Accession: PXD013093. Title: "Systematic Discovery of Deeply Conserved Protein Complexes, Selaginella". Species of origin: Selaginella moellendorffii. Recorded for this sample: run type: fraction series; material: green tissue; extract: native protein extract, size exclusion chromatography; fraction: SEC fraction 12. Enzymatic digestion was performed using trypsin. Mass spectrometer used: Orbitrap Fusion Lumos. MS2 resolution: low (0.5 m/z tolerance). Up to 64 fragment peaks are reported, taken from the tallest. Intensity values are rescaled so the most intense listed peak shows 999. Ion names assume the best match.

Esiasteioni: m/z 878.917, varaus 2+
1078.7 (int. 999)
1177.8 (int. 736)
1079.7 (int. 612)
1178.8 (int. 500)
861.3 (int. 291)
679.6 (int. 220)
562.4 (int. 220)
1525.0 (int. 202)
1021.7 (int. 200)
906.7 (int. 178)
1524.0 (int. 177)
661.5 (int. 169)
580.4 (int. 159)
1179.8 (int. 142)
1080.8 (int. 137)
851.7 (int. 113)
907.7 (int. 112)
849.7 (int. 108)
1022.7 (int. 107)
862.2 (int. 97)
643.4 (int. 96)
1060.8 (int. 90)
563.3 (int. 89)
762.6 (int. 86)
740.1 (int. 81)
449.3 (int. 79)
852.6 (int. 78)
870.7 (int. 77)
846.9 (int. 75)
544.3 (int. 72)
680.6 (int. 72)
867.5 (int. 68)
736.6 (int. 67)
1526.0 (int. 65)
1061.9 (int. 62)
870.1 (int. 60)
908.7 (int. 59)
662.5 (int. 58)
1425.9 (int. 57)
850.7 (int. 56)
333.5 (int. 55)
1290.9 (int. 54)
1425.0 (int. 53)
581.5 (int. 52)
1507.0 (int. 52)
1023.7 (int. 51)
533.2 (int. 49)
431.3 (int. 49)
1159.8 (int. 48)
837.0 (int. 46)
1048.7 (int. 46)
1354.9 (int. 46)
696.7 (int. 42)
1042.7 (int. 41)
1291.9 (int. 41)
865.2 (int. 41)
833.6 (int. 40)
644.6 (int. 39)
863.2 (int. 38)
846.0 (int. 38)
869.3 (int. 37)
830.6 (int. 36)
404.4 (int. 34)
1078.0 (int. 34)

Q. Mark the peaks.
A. 333.5: y3 +VSK; 404.4: y4 +A; 762.6: y7 +TQE; 849.7: y8 +S; 906.7: y9 +G; 1021.7: y10 +D; 1078.7: y11 +G; 1177.8: y12 +V; 1290.9: y13 +I; 696.7: y14++ +T; 740.1: y15++ +S; 580.4: b5; 679.6: b6 +V; 736.6: b7 +G; 851.7: b8 +D; 1524.0: b15; 643.4: y6-H2O; 1060.8: y11-H2O; 1159.8: y12-H2O; 449.3: b4-H2O; 562.4: b5-H2O; 833.6: b8-H2O; 1507.0: b15-NH3; 661.5: y6 or b6-H2O; 870.1: p-H2O++; 563.3: b5-H2O M+1; 581.5: b5 M+1; 680.6: b6 M+1; 850.7: y8 M+1; 852.6: b8 M+1; 907.7: y9 M+1; 1022.7: y10 M+1; 1061.9: y11-H2O M+1; 1079.7: y11 M+1; 1178.8: y12 M+1; 1291.9: y13 M+1; 1525.0: b15 M+1

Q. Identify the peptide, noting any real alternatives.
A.
1. DYSTIVGDGSTQEAVSK, probability 99%

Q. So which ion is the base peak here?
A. It is y11 at m/z 1078.7: the last 11 residues (GDGSTQEAVSK), charge 1+.